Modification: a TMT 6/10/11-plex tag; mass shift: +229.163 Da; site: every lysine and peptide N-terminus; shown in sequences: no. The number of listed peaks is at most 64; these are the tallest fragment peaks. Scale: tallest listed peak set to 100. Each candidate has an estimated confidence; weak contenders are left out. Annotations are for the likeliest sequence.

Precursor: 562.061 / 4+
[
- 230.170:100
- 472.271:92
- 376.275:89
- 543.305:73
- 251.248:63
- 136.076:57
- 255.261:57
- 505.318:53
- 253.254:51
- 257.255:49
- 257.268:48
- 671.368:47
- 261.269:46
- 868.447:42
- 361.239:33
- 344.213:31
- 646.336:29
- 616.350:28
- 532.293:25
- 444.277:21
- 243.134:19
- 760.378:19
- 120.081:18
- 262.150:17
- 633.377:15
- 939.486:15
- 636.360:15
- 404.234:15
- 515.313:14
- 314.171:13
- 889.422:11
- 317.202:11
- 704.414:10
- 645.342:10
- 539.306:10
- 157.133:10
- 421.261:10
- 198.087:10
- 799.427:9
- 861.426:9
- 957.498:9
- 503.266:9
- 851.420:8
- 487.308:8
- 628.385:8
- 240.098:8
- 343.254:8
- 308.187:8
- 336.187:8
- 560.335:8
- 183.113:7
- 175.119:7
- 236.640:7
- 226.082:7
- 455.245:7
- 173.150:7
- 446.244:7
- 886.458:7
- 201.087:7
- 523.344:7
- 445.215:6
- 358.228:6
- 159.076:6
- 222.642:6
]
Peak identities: 376.275 (y1 +K), 505.318 (y2 +E), 633.377 (y3 +Q), 704.414 (y4 +A), 344.213 (b1 +N), 472.271 (b2 +Q), 543.305 (b3 +A), 671.368 (b4 +Q), 799.427 (b5 +Q), 886.458 (b6 +S), 957.498 (b7 +A), 487.308 (y2-H2O), 616.350 (y3-NH3), 308.187 (y3-H2O^2+), 636.360 (y10-NH3^2+), 455.245 (b2-NH3), 868.447 (b6-H2O), 939.486 (b7-H2O), 444.277 (a2), 515.313 (a3), 159.076 (internal SA), 201.087 (internal EA), 243.134 (internal LE), 314.171 (internal ALE), 230.170 (tag ion)
Candidate sequences: {"NQAQQSALEALSAAQEK": "99%"}
Formula: C89[13C]8H163N25[15N]2O33
Monoisotopic mass: 2244.2116 Da
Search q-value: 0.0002
Neutral mass: 2244.215 Da

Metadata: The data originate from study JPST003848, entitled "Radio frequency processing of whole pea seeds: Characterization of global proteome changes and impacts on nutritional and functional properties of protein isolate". Sample origin: Lathyrus oleraceus subsp. oleraceus. Peptides were produced with trypsin as the protease. The peptides were measured on Q Exactive.